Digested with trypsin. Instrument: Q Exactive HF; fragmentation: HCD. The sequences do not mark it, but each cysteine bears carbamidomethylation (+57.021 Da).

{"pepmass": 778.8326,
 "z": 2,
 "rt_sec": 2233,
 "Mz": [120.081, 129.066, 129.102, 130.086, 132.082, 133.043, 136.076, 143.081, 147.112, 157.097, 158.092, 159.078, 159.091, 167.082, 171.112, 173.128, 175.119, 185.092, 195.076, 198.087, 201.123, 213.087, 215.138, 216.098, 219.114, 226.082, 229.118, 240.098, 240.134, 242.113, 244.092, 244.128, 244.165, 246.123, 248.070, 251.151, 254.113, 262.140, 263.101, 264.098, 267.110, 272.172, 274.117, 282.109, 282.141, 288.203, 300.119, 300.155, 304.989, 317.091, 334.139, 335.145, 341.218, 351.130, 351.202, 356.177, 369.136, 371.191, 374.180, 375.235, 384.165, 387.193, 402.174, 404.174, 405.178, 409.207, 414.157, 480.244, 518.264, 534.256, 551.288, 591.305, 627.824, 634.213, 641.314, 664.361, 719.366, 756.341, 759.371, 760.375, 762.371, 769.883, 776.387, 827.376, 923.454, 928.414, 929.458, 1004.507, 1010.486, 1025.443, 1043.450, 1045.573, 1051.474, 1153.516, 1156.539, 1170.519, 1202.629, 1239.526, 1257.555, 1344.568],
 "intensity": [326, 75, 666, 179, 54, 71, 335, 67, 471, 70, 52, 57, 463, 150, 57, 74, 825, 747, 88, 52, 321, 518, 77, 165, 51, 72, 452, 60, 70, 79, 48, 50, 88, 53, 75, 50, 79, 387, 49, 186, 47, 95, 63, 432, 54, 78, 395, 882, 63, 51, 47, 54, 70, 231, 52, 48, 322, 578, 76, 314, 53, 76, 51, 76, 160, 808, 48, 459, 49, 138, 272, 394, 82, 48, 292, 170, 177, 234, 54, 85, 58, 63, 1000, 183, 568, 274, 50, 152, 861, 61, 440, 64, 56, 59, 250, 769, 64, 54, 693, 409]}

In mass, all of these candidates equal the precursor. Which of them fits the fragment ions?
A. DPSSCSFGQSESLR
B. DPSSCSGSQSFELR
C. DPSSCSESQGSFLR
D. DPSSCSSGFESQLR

A, which is DPSSCSFGQSESLR. The matched b and y ions number 13 for A, 10 for B, 10 for C and 10 for D.

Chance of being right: 0.99
What each peak is: y7 776.387, y9 1010.486, y1 175.119, y10 1170.519, a2 185.092, y11 1257.555, y8 923.454, b2 213.087, b3-18 282.109, b3 300.119, y5 591.305, immonium F 120.081, b4-18 369.136, internal SL 201.123, y3 375.235, y6 719.366, b2-18 195.076, y2 288.203, internal SC 248.070, internal SL-28 173.128, immonium C(cam) 133.043, y1-17 158.092, b6 634.213
Apparently also in the isolation window: GASWIDTADGSANHR (2+, m/z 779.35): b2 129.066, b3 216.098, b4 402.174, y6 641.314, y7 756.341, y8 827.376, y10 1043.450, y11 1156.539